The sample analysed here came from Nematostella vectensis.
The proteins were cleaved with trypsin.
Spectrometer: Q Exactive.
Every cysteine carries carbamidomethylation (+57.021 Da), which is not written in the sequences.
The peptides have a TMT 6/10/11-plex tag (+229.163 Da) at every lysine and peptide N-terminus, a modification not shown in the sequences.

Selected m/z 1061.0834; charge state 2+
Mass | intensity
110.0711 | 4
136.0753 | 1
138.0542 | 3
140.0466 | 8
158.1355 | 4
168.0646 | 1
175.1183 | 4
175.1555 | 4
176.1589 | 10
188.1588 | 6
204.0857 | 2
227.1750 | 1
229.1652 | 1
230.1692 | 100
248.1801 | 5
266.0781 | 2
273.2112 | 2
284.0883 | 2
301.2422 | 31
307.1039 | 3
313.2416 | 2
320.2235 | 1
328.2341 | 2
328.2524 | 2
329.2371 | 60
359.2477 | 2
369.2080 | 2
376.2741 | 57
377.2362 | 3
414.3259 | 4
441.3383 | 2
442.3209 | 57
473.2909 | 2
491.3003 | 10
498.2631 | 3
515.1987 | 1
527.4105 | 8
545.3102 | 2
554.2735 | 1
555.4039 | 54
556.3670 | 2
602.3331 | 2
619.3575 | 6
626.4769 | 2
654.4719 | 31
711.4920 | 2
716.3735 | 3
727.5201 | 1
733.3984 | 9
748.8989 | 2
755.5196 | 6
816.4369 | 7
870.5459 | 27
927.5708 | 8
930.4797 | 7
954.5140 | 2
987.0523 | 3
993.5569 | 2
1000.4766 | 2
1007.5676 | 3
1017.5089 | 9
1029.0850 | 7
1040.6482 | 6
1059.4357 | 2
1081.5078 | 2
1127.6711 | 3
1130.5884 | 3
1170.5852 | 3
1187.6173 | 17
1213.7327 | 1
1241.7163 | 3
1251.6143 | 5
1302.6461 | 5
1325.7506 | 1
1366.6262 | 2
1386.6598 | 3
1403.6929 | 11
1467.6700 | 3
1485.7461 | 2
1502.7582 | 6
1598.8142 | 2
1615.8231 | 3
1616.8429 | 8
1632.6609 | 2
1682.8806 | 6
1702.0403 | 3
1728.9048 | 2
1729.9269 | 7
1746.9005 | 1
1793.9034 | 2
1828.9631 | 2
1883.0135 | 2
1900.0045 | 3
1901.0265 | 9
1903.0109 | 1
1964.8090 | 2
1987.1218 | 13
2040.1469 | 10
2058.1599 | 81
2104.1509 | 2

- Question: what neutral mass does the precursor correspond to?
  2120.152 Da; that is (m/z − 1.00728) times 2.

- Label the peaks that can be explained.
  m/z 376.2741: y1 +K
m/z 491.3003: y2 +D
m/z 619.3575: y3 +Q
m/z 733.3984: y4 +N
m/z 1081.5078: y7 +SNM[+15.9949]
m/z 1251.6143: y9 +GL
m/z 329.2371: b1 +V
m/z 442.3209: b2 +L
m/z 555.4039: b3 +L
m/z 654.4719: b4 +V
m/z 755.5196: b5 +T
m/z 870.5459: b6 +D
m/z 927.5708: b7 +G
m/z 1040.6482: b8 +L
m/z 1127.6711: b9 +S
m/z 1241.7163: b10 +N
m/z 359.2477: y1-NH3
m/z 473.2909: y2-H2O
m/z 602.3331: y3-NH3
m/z 716.3735: y4-NH3
m/z 816.4369: y5-CH4SO
m/z 930.4797: y6-CH4SO
m/z 1017.5089: y7-CH4SO
m/z 1130.5884: y8-CH4SO
m/z 1187.6173: y9-CH4SO
m/z 1302.6461: y10-CH4SO
m/z 1403.6929: y11-CH4SO
m/z 1502.7582: y12-CH4SO
m/z 301.2422: a1
m/z 414.3259: a2
m/z 527.4105: a3
m/z 626.4769: a4
m/z 727.5201: a5
m/z 1213.7327: a10
m/z 1029.0850: precursor-CH4SO 2+
m/z 227.1750: internal LL
m/z 230.1692: whole tag

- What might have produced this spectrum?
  {"VLLVTDGLSNM[+15.9949]NQDK": "99%"}

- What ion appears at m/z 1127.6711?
  m/z 1127.6711 represents b9, namely the first 9 residues (VLLVTDGLS), charge 1+.

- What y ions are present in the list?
  y1, y2, y3, y4, y7 and y9.

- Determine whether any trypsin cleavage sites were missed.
  There are none.